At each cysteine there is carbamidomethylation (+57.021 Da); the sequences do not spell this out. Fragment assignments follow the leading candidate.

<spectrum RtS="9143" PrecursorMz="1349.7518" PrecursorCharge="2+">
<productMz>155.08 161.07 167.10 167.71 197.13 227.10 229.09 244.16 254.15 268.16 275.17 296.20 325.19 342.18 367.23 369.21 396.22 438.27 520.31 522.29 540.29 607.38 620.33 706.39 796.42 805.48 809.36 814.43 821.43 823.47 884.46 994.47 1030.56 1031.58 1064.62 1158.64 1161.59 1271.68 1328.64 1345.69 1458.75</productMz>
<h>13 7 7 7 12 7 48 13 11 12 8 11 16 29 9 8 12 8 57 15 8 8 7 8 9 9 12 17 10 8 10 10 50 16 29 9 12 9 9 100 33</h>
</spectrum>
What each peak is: y4+ (520.31) | y5+ +W (706.39) | y8+ +PLN (1030.56) | y11+ +PSM (1345.69) | b9+ (814.43) | y14-NH3++ (821.43) | b9-H2O+ (796.42)
Peptide: ALATEVTAGLLSLLPSMPLNWPYLK
Confidence in the match: 0.60
Could also be: another sequence or form 0.40
Measured neutral mass: 2697.489 Da

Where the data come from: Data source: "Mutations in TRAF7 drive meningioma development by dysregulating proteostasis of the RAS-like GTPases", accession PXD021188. Species of origin: Homo sapiens. Experimental condition: material: primary meningeal cells; extract: tryptic digest, total proteome. Digestion of the proteins employed trypsin. The data come from Q Exactive HF.